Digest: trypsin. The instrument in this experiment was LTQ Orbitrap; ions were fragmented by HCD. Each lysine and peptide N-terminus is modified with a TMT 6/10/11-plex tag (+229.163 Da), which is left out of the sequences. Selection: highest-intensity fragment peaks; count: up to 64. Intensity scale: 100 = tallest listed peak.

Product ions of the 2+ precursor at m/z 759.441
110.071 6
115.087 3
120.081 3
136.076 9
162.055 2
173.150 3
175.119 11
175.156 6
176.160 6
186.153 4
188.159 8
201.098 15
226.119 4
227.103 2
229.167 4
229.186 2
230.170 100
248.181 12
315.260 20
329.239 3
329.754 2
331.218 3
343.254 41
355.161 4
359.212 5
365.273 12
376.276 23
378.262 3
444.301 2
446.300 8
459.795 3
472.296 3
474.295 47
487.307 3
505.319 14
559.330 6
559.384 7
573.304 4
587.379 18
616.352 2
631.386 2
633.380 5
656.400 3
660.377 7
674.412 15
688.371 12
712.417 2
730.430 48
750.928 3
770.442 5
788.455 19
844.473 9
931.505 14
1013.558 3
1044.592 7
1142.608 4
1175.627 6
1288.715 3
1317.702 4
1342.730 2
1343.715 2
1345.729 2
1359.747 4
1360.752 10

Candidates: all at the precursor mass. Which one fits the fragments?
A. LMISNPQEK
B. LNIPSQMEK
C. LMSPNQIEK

A

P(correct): 99%
Peak identities:
226.119  internal PQ
230.170  whole tag
315.260  a1
343.254  b1
355.161  internal PQE
376.276  y1
446.300  a2
474.295  b2
487.307  y2-H2O
505.319  y2
559.384  a3
587.379  b3
616.352  y3-NH3
633.380  y3
656.400  b4-H2O
674.412  b4
712.417  y4-H2O
730.430  y4
750.928  precursor-NH3++
770.442  b5-H2O
788.455  b5
844.473  y5
931.505  y6
1013.558  b7
1044.592  y7
1142.608  b8
1175.627  y8